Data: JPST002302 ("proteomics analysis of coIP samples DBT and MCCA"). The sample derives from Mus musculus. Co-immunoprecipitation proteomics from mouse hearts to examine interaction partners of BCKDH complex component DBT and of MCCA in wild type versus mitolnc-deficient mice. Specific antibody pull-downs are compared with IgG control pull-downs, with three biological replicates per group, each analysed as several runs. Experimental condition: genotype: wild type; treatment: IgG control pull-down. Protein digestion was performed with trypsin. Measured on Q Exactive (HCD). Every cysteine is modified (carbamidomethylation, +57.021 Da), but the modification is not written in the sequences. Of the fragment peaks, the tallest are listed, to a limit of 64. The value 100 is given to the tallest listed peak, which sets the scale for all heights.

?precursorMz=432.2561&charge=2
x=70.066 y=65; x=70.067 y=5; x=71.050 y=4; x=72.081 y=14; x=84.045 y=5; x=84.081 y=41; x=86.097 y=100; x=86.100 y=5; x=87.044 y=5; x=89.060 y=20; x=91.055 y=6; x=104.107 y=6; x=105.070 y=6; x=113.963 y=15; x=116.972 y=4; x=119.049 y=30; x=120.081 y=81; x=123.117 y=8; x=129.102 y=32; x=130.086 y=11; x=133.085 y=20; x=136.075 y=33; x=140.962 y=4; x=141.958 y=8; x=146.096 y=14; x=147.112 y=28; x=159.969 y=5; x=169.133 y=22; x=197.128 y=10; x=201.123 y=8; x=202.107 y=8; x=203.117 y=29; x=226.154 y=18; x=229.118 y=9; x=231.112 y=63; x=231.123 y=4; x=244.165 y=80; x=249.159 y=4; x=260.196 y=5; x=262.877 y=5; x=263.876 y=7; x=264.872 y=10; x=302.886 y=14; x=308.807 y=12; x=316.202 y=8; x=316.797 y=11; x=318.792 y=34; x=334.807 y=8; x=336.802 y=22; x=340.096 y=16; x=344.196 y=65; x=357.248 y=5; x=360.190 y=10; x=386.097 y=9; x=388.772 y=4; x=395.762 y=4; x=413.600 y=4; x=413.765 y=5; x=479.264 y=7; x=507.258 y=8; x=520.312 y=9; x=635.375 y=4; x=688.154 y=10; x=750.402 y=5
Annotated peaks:
imm(L/I) 86.097
imm(P) 70.066
b3 344.196
b2 231.112
imm(K-NH3) 84.081
imm(Y) 136.075
y1-H2O 129.102
a2 203.117
y1 147.112
imm(V) 72.081
y1-NH3 130.086
y4 520.312
a3 316.202
b4 507.258
a4 479.264
y2 260.196
y3 357.248
Putative peptide: VMLYPLK
Certainty: high
Other possibilities: -
Mods: none; Chemical formula: C42H70N8O9S; Precursor mass error: -1.2 ppm; Matched intensity: 46%; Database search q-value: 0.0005; Species: Mus musculus